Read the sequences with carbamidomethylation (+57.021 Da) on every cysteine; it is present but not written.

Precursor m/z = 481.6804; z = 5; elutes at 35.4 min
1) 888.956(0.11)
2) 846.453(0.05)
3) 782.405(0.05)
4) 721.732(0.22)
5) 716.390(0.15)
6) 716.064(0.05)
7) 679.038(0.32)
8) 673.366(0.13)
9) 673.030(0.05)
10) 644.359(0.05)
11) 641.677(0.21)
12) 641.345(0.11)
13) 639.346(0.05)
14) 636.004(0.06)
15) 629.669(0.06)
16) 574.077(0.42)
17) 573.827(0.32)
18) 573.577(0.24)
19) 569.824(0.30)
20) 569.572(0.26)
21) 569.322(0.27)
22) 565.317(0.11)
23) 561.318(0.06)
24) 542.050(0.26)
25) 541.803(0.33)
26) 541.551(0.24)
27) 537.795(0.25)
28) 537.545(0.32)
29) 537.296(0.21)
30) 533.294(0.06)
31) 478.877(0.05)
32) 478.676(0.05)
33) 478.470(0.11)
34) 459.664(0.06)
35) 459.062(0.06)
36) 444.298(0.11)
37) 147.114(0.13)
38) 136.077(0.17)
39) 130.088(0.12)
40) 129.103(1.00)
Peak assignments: {"147.114": "y1 +K", "641.345": "y14+++", "679.038": "y15+++ +L", "721.732": "y16+++ +K", "459.062": "y17^5 +K", "129.103": "y1-H2O", "130.088": "y1-NH3", "888.956": "y13-NH3++", "136.077": "Y immonium", "641.677": "y14+++ isotope"}
Rank 1: IKKLQERDYFRYYKVNLK
Match probability: 0.60
Lower-ranked matches: none
Measured neutral mass: 2403.366 Da

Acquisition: Sample source (organism): Homo sapiens. Enzyme used for proteolysis: trypsin. Frag. method: HCD.